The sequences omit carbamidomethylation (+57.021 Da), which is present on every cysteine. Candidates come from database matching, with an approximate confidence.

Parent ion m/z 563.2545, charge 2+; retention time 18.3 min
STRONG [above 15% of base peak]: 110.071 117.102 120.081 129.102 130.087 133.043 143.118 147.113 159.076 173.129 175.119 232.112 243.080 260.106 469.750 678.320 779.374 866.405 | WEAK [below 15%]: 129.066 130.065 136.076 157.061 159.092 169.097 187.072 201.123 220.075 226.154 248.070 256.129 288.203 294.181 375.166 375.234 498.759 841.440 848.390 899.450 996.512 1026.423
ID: VCSTDGMSIR (0.99)
Modified residues: only the fixed ones; Mass error: -0.9 ppm; Matched intensity: 36%; Bonds covered: 7 of 9; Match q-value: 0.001; From protein: C3/C5 convertase (LOC106569366, A0ABM3CUK0); Location: 26-35; Organism: Salmo salar; Observed mass: 1124.494 Da; Order not fixed by the main ion series: D5-M7
Annotated peaks:
m/z 133.043: imm. C(cam)
m/z 175.119: y1
m/z 232.112: a2
m/z 260.106: b2
m/z 288.203: y2
m/z 375.234: y3
m/z 678.320: y6
m/z 779.374: y7
m/z 848.390: y8-H2O
m/z 866.405: y8
m/z 1026.423: y9

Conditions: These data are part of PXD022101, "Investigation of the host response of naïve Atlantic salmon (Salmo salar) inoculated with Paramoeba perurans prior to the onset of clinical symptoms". The origin of the sample is Salmo salar. The sample: material: blood serum. Proteins were digested with trypsin. Instrument: Q Exactive; fragmentation: HCD.